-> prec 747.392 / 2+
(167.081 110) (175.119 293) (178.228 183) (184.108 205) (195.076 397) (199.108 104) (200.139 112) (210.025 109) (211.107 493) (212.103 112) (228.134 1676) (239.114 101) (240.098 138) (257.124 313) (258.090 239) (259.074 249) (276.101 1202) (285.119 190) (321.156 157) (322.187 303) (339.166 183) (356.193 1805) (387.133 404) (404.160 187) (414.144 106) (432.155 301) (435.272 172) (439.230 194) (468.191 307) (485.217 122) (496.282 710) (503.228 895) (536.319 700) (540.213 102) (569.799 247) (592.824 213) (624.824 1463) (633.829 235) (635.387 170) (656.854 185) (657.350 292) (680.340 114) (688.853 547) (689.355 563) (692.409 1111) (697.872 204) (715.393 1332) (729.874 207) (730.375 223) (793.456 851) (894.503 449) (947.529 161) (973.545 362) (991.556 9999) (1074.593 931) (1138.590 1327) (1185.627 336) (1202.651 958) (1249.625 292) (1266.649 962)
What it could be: {"VQQM(ox)PTTGVTLFR": 0.99}
Intensity explained: 85%
Cleavages seen: 11 of 12
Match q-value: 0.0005
Fragment assignments: 175.119 (y_1), 199.108 (internal-PT), 200.139 (a_2), 211.107 (b_2-NH3), 228.134 (b_2), 257.124 (internal-QQ), 276.101 (internal-QM(ox)), 322.187 (y_2), 339.166 (b_3-NH3), 356.193 (b_3), 404.160 (internal-QQM(ox)), 435.272 (y_3), 439.230 (b_4-CH4SO), 485.217 (b_4-H2O), 496.282 (y_9^2), 503.228 (b_4), 536.319 (y_4), 569.799 (y_10^2), 624.824 (y_11-H2O^2), 633.829 (y_11^2), 635.387 (y_5), 688.853 (y_12-H2O^2), 689.355 (y_12-H2O^2+i), 692.409 (y_6), 715.393 (precursor-CH4SO^2), 793.456 (y_7), 894.503 (y_8), 973.545 (y_9-H2O), 991.556 (y_9), 1074.593 (y_10-CH4SO), 1138.590 (y_10), 1202.651 (y_11-CH4SO), 1249.625 (y_11-NH3), 1266.649 (y_11)

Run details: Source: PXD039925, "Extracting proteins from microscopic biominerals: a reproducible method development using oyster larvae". Source species: Magallana hongkongensis. Sample details: material: larval shell; time: larva. Proteolytic enzyme: trypsin. Instrument and fragmentation method: Orbitrap Fusion Lumos, HCD.